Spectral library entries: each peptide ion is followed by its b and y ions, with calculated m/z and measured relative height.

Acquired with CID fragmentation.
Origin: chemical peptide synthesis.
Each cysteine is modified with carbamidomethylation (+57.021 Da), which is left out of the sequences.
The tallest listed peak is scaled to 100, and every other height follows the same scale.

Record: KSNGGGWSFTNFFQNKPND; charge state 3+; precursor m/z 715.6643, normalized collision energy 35
BEGIN PEAKS
194.103 [1] <b4^2>
248.088 [3] <y2>
251.124 [1] <b6^2>
330.177 [2] <b3>
344.164 [3] <b7^2>
345.140 [16] <y3>
358.172 [3] <y6^2>
387.199 [6] <b4>
387.680 [2] <b8^2>
431.706 [8] <y7^2>
444.220 [10] <b5>
461.214 [3] <b9^2>
473.235 [13] <y4>
501.242 [7] <b6>
505.241 [4] <y8^2>
511.738 [5] <b10^2>
562.262 [5] <y9^2>
568.760 [15] <b11^2>
587.278 [27] <y5>
612.786 [8] <y10^2>
642.294 [51] <b12^2>
686.320 [13] <y11^2>
687.321 [100] <b7>
715.337 [22] <y6>
729.836 [12] <y12^2>
774.353 [6] <b8>
779.857 [15] <b14^2>
822.876 [4] <y13^2>
836.879 [18] <b15^2>
851.386 [4] <y14^2>
862.405 [29] <y7>
879.897 [9] <y15^2>
900.926 [57] <b16^2>
908.408 [6] <y16^2>
921.421 [7] <b9>
949.453 [8] <b17^2>
1006.474 [13] <b18^2>
1008.945 [6] <y18^2>
1009.474 [14] <y8>
1022.469 [6] <b10>
1123.517 [9] <y9>
1136.512 [6] <b11>
1224.564 [2] <y10>
1283.580 [4] <b12>
1430.649 [2] <b13>
1458.665 [2] <y12>
END PEAKS

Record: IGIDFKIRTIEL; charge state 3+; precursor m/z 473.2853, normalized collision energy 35
BEGIN PEAKS
171.113 [4] <b2>
261.145 [2] <y2>
284.197 [2] <b3>
337.697 [2] <b6^2>
372.734 [1] <y6^2>
374.229 [2] <y3>
399.224 [24] <b4>
436.782 [2] <y7^2>
510.316 [64] <y8^2>
522.814 [3] <b9^2>
546.292 [17] <b5>
567.830 [11] <y9^2>
579.356 [12] <b10^2>
624.372 [33] <y10^2>
631.377 [4] <y5>
643.877 [59] <b11^2>
652.882 [100] <y11^2>
674.387 [2] <b6>
744.461 [3] <y6>
END PEAKS

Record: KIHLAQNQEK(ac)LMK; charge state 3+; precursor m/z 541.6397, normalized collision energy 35
BEGIN PEAKS
242.186 [2] <b2>
278.153 [12] <y2>
282.187 [6] <b5^2>
346.216 [10] <b6^2>
379.245 [14] <b3>
391.237 [12] <y3>
403.238 [14] <b7^2>
409.726 [6] <y6^2>
466.747 [10] <y7^2>
467.267 [33] <b8^2>
492.329 [16] <b4>
530.776 [100] <y8^2>
531.788 [29] <b9^2>
561.343 [26] <y4>
563.366 [19] <b5>
566.295 [15] <y9^2>
616.841 [15] <b10^2>
622.837 [24] <y10^2>
673.383 [36] <b11^2>
690.385 [57] <y5>
691.425 [38] <b6>
738.903 [42] <b12^2>
747.909 [11] <y12^2>
805.468 [6] <b7>
818.444 [21] <y6>
932.487 [20] <y7>
933.526 [6] <b8>
1060.546 [2] <y8>
1062.569 [1] <b9>
1131.583 [1] <y9>
END PEAKS

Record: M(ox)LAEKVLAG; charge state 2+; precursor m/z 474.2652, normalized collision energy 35
BEGIN PEAKS
147.076 [13] <y2>
244.166 [1] <y5^2>
260.160 [7] <y3>
261.127 [35] <b2>
332.164 [23] <b3>
344.205 [2] <y7^2>
359.229 [3] <y4>
401.231 [18] <b7^2>
436.749 [100] <b8^2>
461.206 [18] <b4>
487.324 [10] <y5>
589.301 [5] <b5>
616.366 [36] <y6>
687.404 [70] <y7>
688.370 [42] <b6>
800.488 [5] <y8>
801.454 [57] <b7>
END PEAKS

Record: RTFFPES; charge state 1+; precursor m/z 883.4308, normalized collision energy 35
BEGIN PEAKS
258.156 [1] <b2>
332.145 [12] <y3>
405.224 [5] <b3>
479.214 [5] <y4>
552.293 [17] <b4>
649.346 [4] <b5>
778.388 [100] <b6>
END PEAKS

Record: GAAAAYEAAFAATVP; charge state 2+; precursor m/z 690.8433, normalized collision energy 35
BEGIN PEAKS
316.187 [7] <y3>
342.177 [7] <b5>
387.224 [4] <y4>
458.261 [14] <y5>
505.241 [14] <b6>
605.329 [46] <y6>
634.283 [57] <b7>
676.366 [36] <y7>
705.320 [7] <b8>
747.404 [7] <y8>
776.357 [11] <b9>
876.446 [7] <y9>
923.426 [11] <b10>
994.463 [4] <b11>
1039.510 [4] <y10>
1065.500 [11] <b12>
1166.548 [18] <b13>
1265.616 [100] <b14>
END PEAKS

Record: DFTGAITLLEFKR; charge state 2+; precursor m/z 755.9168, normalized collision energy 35
BEGIN PEAKS
263.103 [3] <b2>
303.214 [4] <y2>
364.150 [3] <b3>
403.250 [6] <y6^2>
421.172 [2] <b4>
450.282 [17] <y3>
453.774 [3] <y7^2>
492.209 [25] <b5>
510.316 [4] <y8^2>
545.835 [2] <y9^2>
574.345 [19] <y10^2>
579.325 [30] <y4>
605.293 [9] <b6>
624.869 [45] <y11^2>
692.409 [38] <y5>
698.403 [38] <y12^2>
706.341 [8] <b7>
805.493 [30] <y6>
819.425 [5] <b8>
906.541 [100] <y7>
932.509 [6] <b9>
1019.625 [53] <y8>
1061.551 [4] <b10>
1090.662 [11] <y9>
1147.683 [18] <y10>
1208.620 [3] <b11>
1248.731 [8] <y11>
1336.715 [2] <b12>
END PEAKS

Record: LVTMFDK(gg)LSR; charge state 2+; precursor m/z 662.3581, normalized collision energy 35
BEGIN PEAKS
213.160 [7] <b2>
262.151 [13] <y2>
314.207 [11] <b3>
375.235 [10] <y3>
440.238 [9] <y6^2>
445.248 [4] <b4>
475.244 [3] <b7^2>
505.758 [5] <y7^2>
531.786 [8] <b8^2>
556.282 [100] <y8^2>
575.302 [4] <b9^2>
592.316 [6] <b5>
605.816 [65] <y9^2>
617.373 [25] <y4>
707.343 [5] <b6>
732.400 [29] <y5>
879.468 [44] <y6>
949.481 [6] <b7>
1010.509 [17] <y7>
1062.565 [15] <b8>
1111.556 [38] <y8>
1149.597 [10] <b9>
END PEAKS

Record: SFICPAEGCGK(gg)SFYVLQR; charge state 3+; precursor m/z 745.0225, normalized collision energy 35
BEGIN PEAKS
235.108 [13] <b2>
303.178 [7] <y2>
339.700 [1] <y5^2>
348.192 [10] <b3>
413.235 [1] <y6^2>
416.262 [7] <y3>
456.751 [2] <y7^2>
508.222 [15] <b4>
515.330 [9] <y4>
577.819 [6] <y8^2>
605.275 [3] <b5>
606.330 [10] <y9^2>
661.287 [12] <b11^2>
676.312 [5] <b6>
678.393 [25] <y5>
686.346 [6] <y10^2>
704.803 [4] <b12^2>
714.856 [22] <y11^2>
778.337 [5] <b13^2>
779.378 [7] <y12^2>
805.355 [8] <b7>
814.896 [6] <y13^2>
825.462 [9] <y6>
859.869 [4] <b14^2>
862.376 [7] <b8>
863.422 [100] <y14^2>
909.403 [3] <b15^2>
912.494 [15] <y7>
943.438 [74] <y15^2>
965.945 [2] <b16^2>
999.980 [72] <y16^2>
1022.407 [2] <b9>
1029.974 [6] <b17^2>
1073.514 [2] <y17^2>
1211.653 [1] <y9>
1321.566 [1] <b11>
END PEAKS